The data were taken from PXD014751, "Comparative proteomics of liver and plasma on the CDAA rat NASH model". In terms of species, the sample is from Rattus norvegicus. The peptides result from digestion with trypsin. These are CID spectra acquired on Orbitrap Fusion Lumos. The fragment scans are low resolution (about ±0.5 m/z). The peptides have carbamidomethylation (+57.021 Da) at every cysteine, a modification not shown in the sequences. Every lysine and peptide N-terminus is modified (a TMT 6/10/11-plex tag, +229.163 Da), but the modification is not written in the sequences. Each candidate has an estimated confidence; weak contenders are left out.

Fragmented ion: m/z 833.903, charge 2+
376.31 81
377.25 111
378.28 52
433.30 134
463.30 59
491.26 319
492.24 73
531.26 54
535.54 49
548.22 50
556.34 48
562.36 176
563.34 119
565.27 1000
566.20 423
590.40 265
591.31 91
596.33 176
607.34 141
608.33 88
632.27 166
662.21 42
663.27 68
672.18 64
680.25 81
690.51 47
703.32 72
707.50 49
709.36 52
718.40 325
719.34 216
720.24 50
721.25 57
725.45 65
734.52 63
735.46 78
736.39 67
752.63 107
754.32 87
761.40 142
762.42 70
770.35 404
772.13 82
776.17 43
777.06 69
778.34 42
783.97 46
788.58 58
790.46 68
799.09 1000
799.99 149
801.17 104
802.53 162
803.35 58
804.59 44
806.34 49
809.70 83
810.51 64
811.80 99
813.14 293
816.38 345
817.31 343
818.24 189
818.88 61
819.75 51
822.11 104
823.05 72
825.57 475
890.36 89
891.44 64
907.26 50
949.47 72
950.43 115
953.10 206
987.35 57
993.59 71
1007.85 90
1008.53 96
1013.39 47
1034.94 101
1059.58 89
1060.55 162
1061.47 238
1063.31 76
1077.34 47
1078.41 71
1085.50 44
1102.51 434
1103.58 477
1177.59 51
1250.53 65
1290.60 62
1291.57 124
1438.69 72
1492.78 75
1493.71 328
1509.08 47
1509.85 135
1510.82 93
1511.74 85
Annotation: 565.27 y4, 680.25 y5 +D, 949.47 y8 +DGP, 1290.60 y11 +NVQ, 377.25 b1 +F, 491.26 b2 +N, 590.40 b3 +V, 718.40 b4 +Q, 890.36 b6 +DG, 987.35 b7 +P, 1102.51 b8 +D, 1492.78 b11 +FQD, 548.22 y4-NH3, 662.21 y5-H2O, 663.27 y5-NH3, 816.38 b5-NH3, 1085.50 b8-NH3, 463.30 a2, 562.36 a3, 492.24 b2 iso1, 566.20 y4 iso1, 591.31 b3 iso1, 891.44 b6 iso1
Suggested sequence: FNVQDGPDFQDR, probability 0.99
Modifications: only the fixed ones; Formula: C70[13C]4H108N19[15N]O24; Share of listed intensity explained: 31%; Cleavages seen: 8 of 11; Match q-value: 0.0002; Measured neutral mass: 1665.791 Da; Termini: one end was not made by the enzyme